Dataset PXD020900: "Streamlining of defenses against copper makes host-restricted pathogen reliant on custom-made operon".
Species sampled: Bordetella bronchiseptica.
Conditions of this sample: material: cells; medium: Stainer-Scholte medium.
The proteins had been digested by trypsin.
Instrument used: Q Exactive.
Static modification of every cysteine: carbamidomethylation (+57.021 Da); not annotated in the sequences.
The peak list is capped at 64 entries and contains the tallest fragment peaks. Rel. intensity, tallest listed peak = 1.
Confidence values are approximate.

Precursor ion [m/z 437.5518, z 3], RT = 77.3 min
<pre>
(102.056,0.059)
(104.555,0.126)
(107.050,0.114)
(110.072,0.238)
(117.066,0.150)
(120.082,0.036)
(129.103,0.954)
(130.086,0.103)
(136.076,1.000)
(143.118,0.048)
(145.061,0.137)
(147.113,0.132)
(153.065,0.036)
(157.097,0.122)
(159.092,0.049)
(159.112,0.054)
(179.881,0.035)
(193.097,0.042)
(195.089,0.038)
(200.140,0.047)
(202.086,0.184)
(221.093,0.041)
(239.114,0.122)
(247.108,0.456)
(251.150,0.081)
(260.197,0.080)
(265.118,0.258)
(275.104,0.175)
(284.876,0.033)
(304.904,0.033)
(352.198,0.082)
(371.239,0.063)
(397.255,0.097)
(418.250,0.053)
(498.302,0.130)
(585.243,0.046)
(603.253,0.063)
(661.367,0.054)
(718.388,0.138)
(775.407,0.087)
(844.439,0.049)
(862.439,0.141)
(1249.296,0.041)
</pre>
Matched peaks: Y immonium at 136.08, y1-H2O at 129.10, a2 at 265.12, H immonium at 110.07, b2-H2O at 275.10, int SG-CO at 117.07, y8 at 862.44, y6 at 718.39, int SG at 145.06, y1 at 147.11, y4 at 498.30, int TH at 239.11, int GV at 157.10, y1-NH3 at 130.09, y3 at 397.26, y7 at 775.41, int THL at 352.20, int HL at 251.15, y2 at 260.20, a1 at 102.06, y5 at 661.37, int YG-CO at 193.10, int YG at 221.09
Peptide candidates:
1) EYGVSGGYTHLK 99%
PTMs: none; Elemental formula: C59H87N15O19; Monoisotopic mass: 1309.6303 Da; Precursor error: +2.5 ppm; Intensity explained: 73%; Bonds covered: 8 of 11; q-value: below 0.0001; Protein match: NAD(P)H-binding protein, PF13460 family (L490_4995, A0ABR4RFM6); Organism: Bordetella bronchiseptica; Measured neutral mass: 1309.634 Da; Residues the ladder does not order: E1-V4